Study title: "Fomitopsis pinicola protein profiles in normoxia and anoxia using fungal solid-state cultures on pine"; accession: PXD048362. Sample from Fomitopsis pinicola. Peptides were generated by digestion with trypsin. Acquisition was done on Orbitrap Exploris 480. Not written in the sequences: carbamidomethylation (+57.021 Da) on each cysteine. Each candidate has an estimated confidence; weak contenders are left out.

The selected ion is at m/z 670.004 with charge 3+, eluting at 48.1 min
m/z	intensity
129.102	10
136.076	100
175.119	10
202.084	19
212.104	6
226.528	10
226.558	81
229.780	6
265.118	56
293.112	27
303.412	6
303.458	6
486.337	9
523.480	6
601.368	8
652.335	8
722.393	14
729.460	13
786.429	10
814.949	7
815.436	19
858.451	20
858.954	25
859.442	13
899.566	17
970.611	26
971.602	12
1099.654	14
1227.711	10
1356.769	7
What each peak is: {"y1": 175.119, "y4": 486.337, "y5": 601.368, "y6": 729.460, "y8": 899.566, "y9": 970.611, "y10": 1099.654, "y11": 1227.711, "y12": 1356.769, "y13++": 722.393, "y15++": 786.429, "y16++": 814.949, "y17++": 858.451, "b2": 293.112, "a2": 265.118, "internal SGG": 202.084, "imm(Y)": 136.076, "y17++ 13C": 858.954}
Top candidate: YESGGASEQEAGIKDLVVR
Chance of being right: 0.99
PTMs: none; Monoisotopic mass: 2006.9909 Da; Matched intensity: 68%; Cleavages seen: 13 of 18; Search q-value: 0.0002; Stretches of unproven order: Y1-E2, G5-A6, G12-I13, L16-V18